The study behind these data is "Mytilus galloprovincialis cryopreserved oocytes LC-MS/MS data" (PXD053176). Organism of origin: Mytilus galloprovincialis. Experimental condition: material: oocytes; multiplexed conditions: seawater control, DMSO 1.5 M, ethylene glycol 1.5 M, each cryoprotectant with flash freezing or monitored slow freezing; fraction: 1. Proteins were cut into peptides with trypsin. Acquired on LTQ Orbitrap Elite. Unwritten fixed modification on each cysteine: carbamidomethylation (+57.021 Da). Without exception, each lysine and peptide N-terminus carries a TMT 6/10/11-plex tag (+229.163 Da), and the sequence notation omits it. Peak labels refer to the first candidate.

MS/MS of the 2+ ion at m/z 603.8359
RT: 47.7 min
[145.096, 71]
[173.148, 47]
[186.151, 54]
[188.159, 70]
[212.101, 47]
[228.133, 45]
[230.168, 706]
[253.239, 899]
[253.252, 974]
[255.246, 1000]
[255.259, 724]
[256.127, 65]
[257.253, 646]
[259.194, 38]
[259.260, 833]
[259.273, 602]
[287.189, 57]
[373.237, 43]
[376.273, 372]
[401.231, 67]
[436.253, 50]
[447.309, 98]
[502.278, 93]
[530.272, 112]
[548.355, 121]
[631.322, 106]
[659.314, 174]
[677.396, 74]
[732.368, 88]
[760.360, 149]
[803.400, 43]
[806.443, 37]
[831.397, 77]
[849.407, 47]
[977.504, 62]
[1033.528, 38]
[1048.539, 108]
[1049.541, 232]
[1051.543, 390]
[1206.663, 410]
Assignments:
ion	m/z
y1 +K	376.27
y2 +A	447.31
y3 +T	548.36
y4 +E	677.40
y5 +E	806.44
b1 +G	287.19
b2 +N	401.23
b3 +E	530.27
b4 +E	659.31
b5 +T	760.36
b6 +A	831.40
a1	259.19
a2	373.24
a3	502.28
a4	631.32
a5	732.37
a6	803.40
precursor	1206.66
tag ion	230.17
Best match: GNEETAK [confident]
PTMs: only the fixed ones | Elemental formula: C45[13C]8H89N11[15N]2O18 | Monoisotopic mass: 1205.6658 Da | Error: -7.1 ppm | Intensity explained: 29% | Cleavages seen: 6 of 6 | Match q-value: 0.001 | Organism: Mytilus galloprovincialis | Neutral mass: 1205.657 Da